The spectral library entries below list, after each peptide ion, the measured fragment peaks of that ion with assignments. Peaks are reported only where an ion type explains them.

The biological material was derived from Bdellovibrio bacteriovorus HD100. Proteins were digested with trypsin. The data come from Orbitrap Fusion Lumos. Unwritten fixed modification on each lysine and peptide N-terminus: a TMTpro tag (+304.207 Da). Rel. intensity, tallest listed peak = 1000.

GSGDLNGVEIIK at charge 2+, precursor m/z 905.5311
305.2154 139 (tag ion)
451.3200 1000 (y1)
506.2895 98 (b3)
564.4036 481 (y2)
621.3174 654 (b4)
677.4865 279 (y3)
734.3995 125 (b5)
806.5314 359 (y4)
848.4418 349 (b6)
897.0219 256 (prec-NH3 2+)
962.6216 269 (y6)
1004.5356 346 (b8)
1133.5752 564 (b9)
1189.7498 193 (y8)
1246.6613 376 (b10)
1359.7443 262 (b11)
Conf.: 99%

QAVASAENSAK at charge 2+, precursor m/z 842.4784
305.2138 222 (tag ion)
405.2771 197 (a1)
433.2720 1000 (b1)
451.3204 761 (y1)
476.3137 103 (a2)
504.3092 833 (b2)
522.3567 377 (y2)
575.3844 135 (a3)
603.3772 965 (b3)
609.3896 312 (y3)
674.4155 774 (b4)
723.4289 419 (y4)
761.4459 442 (b5)
814.4774 105 (b6-H2O)
832.4839 268 (b6)
833.4778 293 (prec-H2O 2+)
833.9678 279 (prec-NH3 2+)
852.4733 279 (y5)
923.5101 358 (y6)
961.5177 340 (b7)
1010.5421 568 (y7)
1075.5636 250 (b8)
1081.5773 660 (y8)
1162.6044 351 (b9)
1180.6484 217 (y9)
1233.6384 180 (b10)
1251.6824 454 (y10)
Conf.: 99%

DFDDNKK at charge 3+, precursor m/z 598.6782
305.2143 417 (tag ion)
420.2422 450 (b1)
451.3195 1000 (y1)
499.3359 473 (y3 2+)
556.8472 222 (y4 2+)
592.6746 137 (prec-H2O 3+)
682.3348 385 (b3)
687.8972 371 (y6 2+)
797.3629 576 (b4)
911.4055 188 (b5)
Conf.: 95%